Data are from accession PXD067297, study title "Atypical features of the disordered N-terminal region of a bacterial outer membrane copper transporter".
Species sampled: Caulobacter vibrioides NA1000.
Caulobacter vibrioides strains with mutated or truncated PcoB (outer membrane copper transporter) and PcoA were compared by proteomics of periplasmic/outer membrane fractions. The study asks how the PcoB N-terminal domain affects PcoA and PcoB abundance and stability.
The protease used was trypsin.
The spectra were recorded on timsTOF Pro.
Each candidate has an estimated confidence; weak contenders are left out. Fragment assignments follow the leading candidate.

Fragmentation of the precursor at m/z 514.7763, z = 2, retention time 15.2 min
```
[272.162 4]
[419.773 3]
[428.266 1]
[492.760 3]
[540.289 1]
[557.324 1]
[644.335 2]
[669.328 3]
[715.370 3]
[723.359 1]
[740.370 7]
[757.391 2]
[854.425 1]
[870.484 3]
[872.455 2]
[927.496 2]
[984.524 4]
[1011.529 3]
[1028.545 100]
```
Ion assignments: 272.162 b3, 428.266 y3, 540.289 y4-NH3, 557.324 y4, 669.328 y5-NH3, 740.370 b7-NH3, 757.391 b7, 854.425 b8, 870.484 y7, 927.496 y8
Interpretation: TGLAEERPR (confidence 99%)
Elemental formula: C42H73N15O15
Precursor mass error: -2.9 ppm
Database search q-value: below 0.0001
Source protein: Endolytic murein transglycosylase (mltG, A0A0H3C7B6)
Organism: Caulobacter vibrioides
Cleavage: one end was not made by the enzyme